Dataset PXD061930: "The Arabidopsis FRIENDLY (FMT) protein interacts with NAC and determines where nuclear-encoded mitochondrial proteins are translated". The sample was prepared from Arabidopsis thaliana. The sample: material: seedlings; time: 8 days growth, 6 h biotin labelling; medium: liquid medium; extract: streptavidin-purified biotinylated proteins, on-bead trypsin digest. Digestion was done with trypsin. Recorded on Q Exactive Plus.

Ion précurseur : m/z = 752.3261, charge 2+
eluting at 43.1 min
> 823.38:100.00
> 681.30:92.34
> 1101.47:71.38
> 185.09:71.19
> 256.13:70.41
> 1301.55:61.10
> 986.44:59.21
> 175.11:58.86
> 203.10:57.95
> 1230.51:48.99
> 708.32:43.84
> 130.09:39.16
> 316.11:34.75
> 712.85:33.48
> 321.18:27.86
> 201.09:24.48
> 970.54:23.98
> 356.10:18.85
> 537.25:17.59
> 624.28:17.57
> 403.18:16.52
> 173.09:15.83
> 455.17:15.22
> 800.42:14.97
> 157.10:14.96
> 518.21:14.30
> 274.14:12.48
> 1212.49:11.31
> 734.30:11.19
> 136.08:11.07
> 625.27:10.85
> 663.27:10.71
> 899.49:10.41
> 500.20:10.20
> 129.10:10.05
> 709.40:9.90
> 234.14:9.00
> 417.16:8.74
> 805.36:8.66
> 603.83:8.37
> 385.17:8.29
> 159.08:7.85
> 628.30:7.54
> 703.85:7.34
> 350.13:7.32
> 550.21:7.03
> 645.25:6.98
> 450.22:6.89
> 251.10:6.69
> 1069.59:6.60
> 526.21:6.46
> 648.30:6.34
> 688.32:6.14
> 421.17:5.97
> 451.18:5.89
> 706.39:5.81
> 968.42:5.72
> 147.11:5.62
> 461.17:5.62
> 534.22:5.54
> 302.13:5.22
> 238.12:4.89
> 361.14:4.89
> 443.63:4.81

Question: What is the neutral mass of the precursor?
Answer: The neutral mass is 1502.638 Da, from (m/z − 1.00728) × 2.

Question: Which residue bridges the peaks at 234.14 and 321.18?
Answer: Gap of 87.04 observed, consistent with residue mass 87.03 for serine (S).

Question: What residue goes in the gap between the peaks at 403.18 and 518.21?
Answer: The spacing of 115.03 matches aspartate (D), whose residue mass is 115.03.

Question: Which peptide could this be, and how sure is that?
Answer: TTAEDYAAGSSESSK, probability 99%

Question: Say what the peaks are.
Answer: 129.10 is y1-H2O | 130.09 is y1-NH3 | 136.08 is imm Y | 147.11 is y1 | 173.09 is int TA | 175.11 is a2 | 185.09 is b2-H2O | 201.09 is int AE | 203.10 is b2 | 234.14 is y2 | 256.13 is b3-H2O | 274.14 is b3 | 316.11 is int AED | 321.18 is y3 | 350.13 is int DYA | 361.14 is int GSSE | 385.17 is b4-H2O | 403.18 is b4 | 417.16 is int TAED | 421.17 is int DYAA | 450.22 is y4 | 500.20 is b5-H2O | 518.21 is b5 | 537.25 is y5 | 624.28 is y6 | 663.27 is b6-H2O | 681.30 is y7 | 734.30 is b7-H2O | 805.36 is y9-H2O | 823.38 is y9 | 986.44 is y10 | 1101.47 is y11 | 1212.49 is y12-H2O | 1230.51 is y12 | 1301.55 is y13

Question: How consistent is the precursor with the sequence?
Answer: That is an error of +0.3 ppm, since the calculated m/z is 752.3259.

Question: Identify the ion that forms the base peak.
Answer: The ion y9 accounts for m/z 823.38: the last 9 residues (AAGSSESSK), charge 1+.